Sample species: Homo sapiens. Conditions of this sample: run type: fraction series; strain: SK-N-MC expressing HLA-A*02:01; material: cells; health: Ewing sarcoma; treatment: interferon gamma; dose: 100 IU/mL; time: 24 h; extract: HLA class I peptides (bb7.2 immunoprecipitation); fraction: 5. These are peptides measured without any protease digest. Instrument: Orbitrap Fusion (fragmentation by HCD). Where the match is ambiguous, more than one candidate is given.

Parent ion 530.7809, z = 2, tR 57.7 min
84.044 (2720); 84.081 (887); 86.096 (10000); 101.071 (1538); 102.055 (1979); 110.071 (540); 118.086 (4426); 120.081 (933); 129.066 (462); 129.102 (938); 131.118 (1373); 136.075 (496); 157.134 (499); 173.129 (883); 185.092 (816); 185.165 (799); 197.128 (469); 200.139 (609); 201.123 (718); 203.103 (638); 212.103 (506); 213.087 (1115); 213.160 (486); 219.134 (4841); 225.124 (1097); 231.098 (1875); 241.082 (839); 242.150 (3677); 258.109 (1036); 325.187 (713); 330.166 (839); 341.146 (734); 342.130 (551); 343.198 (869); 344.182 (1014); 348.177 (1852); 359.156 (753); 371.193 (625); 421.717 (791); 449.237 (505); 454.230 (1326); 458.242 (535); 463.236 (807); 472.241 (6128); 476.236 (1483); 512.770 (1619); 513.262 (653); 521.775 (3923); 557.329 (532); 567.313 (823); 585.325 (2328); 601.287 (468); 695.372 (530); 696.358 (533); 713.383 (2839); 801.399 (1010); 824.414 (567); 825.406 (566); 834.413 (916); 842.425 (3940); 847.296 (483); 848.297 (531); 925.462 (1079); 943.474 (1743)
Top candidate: IQTELQETV
Confidence in the match: high, 99%
PTMs: none | Theoretical neutral mass: 1059.5448 Da | Intensity explained: 79% | Bonds covered: 7 of 8 | From protein: F-BAR and double SH3 domains protein 2 (FCHSD2, O94868) | Position in protein: 137-145 | Measured neutral mass: 1059.547 Da
Explained peaks: immonium L/I = 86.096, b4 = 472.241, y2 = 219.134, y1 = 118.086, b7 = 842.425, precursor-18(2+) = 521.775, b2 = 242.150, b6 = 713.383, immonium E-18 = 84.044, b5 = 585.325, immonium E = 102.055, int(TE) = 231.098, y3 = 348.177, b8 = 943.474, immonium Q = 101.071, y4 = 476.236, b4-18 = 454.230, int(TE-18) = 213.087, b2-17 = 225.124, b8-18 = 925.462, int(QE) = 258.109, int(TEL) = 344.182, y7-18 = 801.399, b3 = 343.198, y3-18 = 330.166, b5-18 = 567.313, int(QTE) = 359.156, int(QTE-18) = 341.146, y2-18 = 201.123, b3-18 = 325.187, int(TE-28) = 203.103, int(ELQ) = 371.193, b7-18 = 824.414, b7-17 = 825.406, b6-17 = 696.358, a5 = 557.329, b6-18 = 695.372